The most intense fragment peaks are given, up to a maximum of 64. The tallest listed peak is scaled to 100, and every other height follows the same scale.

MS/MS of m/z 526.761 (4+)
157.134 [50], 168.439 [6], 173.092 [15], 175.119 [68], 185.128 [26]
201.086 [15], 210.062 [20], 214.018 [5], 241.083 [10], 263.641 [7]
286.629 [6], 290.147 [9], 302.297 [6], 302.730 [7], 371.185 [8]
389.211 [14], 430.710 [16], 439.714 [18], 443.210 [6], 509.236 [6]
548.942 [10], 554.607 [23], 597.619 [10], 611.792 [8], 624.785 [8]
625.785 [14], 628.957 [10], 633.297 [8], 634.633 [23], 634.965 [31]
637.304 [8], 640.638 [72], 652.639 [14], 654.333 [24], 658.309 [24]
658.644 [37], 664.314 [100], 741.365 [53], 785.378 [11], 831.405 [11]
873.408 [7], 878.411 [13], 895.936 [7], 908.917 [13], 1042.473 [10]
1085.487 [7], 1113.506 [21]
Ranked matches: {"LAEELRQEQEHSQHVDR": "99%"}
Mods: none
Elemental formula: C86H138N30O32
Theoretical neutral mass: 2103.0093 Da
Explained intensity: 64%
Bond coverage: 11 of 16
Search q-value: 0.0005
Organism: Caenorhabditis elegans
Measured neutral mass: 2103.015 Da
Fragment annotation:
175.119	y1
290.147	y2
389.211	y3
263.641	y4++
654.333	y5
741.365	y6
371.185	y6++
878.411	y7
439.714	y7++
831.405	y13++
554.607	y13+++
895.936	y14++
597.619	y14+++
640.638	y15+++
664.314	y16+++
185.128	b2
443.210	b4
637.304	y5-NH3
430.710	y7-H2O++
157.134	a2
173.092	int(AE-CO)
201.086	int(AE)

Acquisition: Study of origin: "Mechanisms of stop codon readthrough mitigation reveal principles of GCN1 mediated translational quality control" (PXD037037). Organisms in this study: Caenorhabditis elegans and Homo sapiens. Digested with trypsin. Run on Q Exactive HF, fragmented with HCD.